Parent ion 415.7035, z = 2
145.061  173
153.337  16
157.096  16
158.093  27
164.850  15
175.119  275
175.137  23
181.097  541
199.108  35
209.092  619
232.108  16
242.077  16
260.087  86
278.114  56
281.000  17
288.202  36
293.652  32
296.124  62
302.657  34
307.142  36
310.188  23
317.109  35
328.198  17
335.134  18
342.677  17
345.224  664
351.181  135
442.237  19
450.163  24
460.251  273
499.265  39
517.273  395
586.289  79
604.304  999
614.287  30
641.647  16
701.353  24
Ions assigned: 175.12 y1 +R | 288.20 y2 +I | 345.22 y3 +G | 460.25 y4 +D | 517.27 y5 +G | 604.30 y6 +S | 302.66 y6++ | 701.35 y7 +P | 351.18 y7++ | 158.09 y1-NH3 | 328.20 y3-NH3 | 442.24 y4-H2O | 499.27 y5-H2O | 586.29 y6-H2O | 293.65 y6-H2O++ | 209.09 b2-H2O | 296.12 b3-H2O | 199.11 a2 | 145.06 internal SG | 242.08 internal SGD-H2O | 260.09 internal SGD | 317.11 internal SGDG
Peptide: EPSGDGIR [0.99]
Chemical formula: C33H55N11O14; Bonds covered: 7 of 7; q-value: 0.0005; Protein's organism: Legionella pneumophila; Neutral mass: 829.392 Da; Residues whose order the peaks leave open: none

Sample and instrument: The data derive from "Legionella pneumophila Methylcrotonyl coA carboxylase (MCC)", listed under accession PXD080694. Organisms in this study: Legionella pneumophila subsp. pneumophila and Legionella pneumophila subsp. pneumophila str. Philadelphia 1. Sample conditions: strain: Philadelphia 1 (ATCC 33152); extract: StrepXT affinity purification, SDS-PAGE gel band. The peptides come from proteins digested with trypsin. MS/MS acquired on Orbitrap Exploris 240.